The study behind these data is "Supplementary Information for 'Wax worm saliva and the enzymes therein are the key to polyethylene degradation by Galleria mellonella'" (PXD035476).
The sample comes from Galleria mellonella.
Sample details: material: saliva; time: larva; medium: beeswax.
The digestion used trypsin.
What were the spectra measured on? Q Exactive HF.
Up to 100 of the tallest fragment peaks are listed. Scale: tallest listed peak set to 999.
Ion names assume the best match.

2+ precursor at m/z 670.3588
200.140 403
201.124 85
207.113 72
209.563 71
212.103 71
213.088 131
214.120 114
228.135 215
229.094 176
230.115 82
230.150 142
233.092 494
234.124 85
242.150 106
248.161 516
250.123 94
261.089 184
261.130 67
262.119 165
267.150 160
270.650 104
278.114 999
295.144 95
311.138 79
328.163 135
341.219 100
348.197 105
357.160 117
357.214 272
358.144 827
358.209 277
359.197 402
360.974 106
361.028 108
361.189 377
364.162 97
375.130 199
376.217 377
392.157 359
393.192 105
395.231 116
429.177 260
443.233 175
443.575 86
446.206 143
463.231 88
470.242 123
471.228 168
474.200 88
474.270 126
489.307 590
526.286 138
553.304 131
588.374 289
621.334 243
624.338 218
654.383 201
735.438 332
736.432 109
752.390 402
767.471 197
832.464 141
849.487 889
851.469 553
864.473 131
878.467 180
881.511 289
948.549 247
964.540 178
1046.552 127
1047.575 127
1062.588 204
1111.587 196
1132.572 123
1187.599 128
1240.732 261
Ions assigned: 248.161 [y2 +TK]; 376.217 [y3 +Q]; 489.307 [y4 +I]; 588.374 [y5 +V]; 735.438 [y6 +F]; 849.487 [y7 +N]; 948.549 [y8 +V]; 1062.588 [y9 +N]; 278.114 [b2 +YN]; 392.157 [b3 +N]; 230.150 [y2-H2O]; 358.209 [y3-H2O]; 359.197 [y3-NH3]; 832.464 [y7-NH3]; 261.089 [b2-NH3]; 375.130 [b3-NH3]; 474.200 [b4-NH3]; 250.123 [a2]; 364.162 [a3]; 328.163 [int(NNV)]; 341.219 [int(VIQ)]; 361.189 [int(VNF)]; 474.270 [int(NFVI)]
Ranking:
* YNNVNFVIQTK (prob. 99%)
Modifications: none
Chemical formula: C61H94N16O18
Theoretical neutral mass: 1338.6932 Da
Intensity explained: 43%
Backbone bonds with an ion: 8 of 10
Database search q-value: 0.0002
Source protein: Endoribonuclease CG2145-like (LOC113518102, A0A6J1WSG1)
Position in protein: 322-332
Protein's organism: Galleria mellonella
Order not fixed by the main ion series: Y1-N2, T10-K11